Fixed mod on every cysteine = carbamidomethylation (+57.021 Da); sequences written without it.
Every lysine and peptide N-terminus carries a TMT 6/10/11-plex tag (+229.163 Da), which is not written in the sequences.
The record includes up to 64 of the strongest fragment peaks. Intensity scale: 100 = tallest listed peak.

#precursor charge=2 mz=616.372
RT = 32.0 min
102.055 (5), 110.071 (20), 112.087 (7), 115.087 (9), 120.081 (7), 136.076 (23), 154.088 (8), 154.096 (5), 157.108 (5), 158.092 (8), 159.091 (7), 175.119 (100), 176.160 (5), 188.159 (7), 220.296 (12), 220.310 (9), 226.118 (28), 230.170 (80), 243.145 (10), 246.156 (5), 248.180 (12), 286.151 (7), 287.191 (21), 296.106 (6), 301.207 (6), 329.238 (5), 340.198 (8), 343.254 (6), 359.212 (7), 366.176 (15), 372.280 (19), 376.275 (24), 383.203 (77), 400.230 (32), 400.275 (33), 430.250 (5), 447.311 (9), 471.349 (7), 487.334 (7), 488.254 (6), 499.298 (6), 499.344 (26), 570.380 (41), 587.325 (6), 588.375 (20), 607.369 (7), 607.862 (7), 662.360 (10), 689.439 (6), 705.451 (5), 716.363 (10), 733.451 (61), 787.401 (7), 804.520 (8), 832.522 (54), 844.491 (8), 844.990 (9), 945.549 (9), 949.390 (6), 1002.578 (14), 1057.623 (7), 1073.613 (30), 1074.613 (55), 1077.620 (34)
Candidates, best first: {"GLVAYVPQR": "99%"}
Molecular formula: C54[13C]4H95N14[15N]O14
Calculated monoisotopic mass: 1230.7287 Da
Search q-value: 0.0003
Order not fixed by the main ion series: P7-Q8
Assignments: immonium R-NH3 (112.087); immonium Y (136.076); y1-H2O (157.108); y1-NH3 (158.092); y1 (175.119); internal-PQ (226.118); whole tag (230.170); y2-NH3 (286.151); b1 (287.191); a2 (372.280); y3-NH3 (383.203); y3 (400.230); b2 (400.275); a3 (471.349); y4 (499.298); b3 (499.344); b4 (570.380); precursor-H2O²⁺ (607.369); precursor-NH3²⁺ (607.862); y5 (662.360); y8 (945.549); b8 (1057.623)

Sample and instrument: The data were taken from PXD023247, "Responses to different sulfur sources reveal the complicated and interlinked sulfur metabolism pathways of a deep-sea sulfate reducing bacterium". The sample is from Oceanidesulfovibrio marinus. Sample details: run type: fraction series; strain: CS1; material: cells. The peptides result from digestion with trypsin. Instrument: Q Exactive Plus (fragmentation by HCD).